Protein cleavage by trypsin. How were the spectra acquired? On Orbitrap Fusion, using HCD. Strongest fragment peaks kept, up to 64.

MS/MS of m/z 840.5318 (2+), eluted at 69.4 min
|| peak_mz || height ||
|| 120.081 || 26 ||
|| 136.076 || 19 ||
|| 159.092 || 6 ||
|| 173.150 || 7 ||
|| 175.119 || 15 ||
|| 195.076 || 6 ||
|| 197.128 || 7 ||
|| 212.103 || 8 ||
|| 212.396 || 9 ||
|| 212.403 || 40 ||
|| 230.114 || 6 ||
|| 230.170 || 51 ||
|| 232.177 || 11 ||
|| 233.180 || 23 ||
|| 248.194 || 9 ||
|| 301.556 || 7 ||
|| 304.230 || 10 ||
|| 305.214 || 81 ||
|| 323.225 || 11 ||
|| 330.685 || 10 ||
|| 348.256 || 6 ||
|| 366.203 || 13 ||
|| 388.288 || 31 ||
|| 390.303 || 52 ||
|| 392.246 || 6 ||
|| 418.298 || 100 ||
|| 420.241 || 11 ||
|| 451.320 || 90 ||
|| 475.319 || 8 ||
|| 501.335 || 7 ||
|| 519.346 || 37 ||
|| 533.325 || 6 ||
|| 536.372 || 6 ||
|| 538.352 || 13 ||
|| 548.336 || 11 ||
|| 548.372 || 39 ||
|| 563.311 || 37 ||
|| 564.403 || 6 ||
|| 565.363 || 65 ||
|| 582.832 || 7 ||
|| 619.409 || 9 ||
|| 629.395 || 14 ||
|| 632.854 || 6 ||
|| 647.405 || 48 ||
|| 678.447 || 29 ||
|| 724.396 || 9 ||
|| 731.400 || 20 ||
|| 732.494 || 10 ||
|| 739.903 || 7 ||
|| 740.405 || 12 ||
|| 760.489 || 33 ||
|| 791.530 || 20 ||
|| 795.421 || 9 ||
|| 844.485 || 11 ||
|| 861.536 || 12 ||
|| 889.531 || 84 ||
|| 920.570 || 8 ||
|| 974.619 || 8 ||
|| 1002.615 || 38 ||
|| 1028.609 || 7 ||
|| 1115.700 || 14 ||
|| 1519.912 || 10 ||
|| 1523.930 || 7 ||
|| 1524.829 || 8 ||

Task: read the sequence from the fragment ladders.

Neutral precursor mass: 1679.049 Da, from m/z 840.5318 at charge 2+.

From the C-terminus, the y series, with water plus one proton (19.018) as its origin:
y1 451.320: +432.302 = K(+304.21)
y2 565.363: +114.043 = N
y3 678.447: +113.084 = L/I
y4 791.530: +113.083 = L/I
y5 920.570: +129.040 = E
From the end of the y ladder to the whole peptide (MH+): 759.49 = a stretch of undetermined residues

Starting from a proton (1.007), the b series reads from the N-terminus:
b1 418.298: +417.291 = L/I with the terminal +304.21
b2 519.346: +101.048 = T
b3 647.405: +128.059 = Q
b4 760.489: +113.084 = L/I
b5 889.531: +129.042 = E
b6 1002.615: +113.084 = L/I
b7 1115.700: +113.085 = L/I
Step from the last b ion to MH+ less water: 546.35 = tentatively K(+304.21) + N, order unknown

The match is (+304.21)-LTQLELINK(+304.21) (calculated mass 1679.048 Da). Caveat: nothing in these steps tells L from I.

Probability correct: 99%
Interpreted peaks: b_1 418.298, y_1 451.320, b_5 889.531, tag ion 305.214, y_2 565.363, a_1 390.303, b_3 647.405, b_6 1002.615, b_2 519.346, b_4 760.489, y_3 678.447, y_4 791.530, b_7 1115.700, b_3-H2O 629.395, a_5 861.536, y_2-NH3 548.336, a_4 732.494, a_3 619.409, internal-TQ-H2O 212.103, y_5 920.570, a_6 974.619, b_2-H2O 501.335, internal-TQ 230.114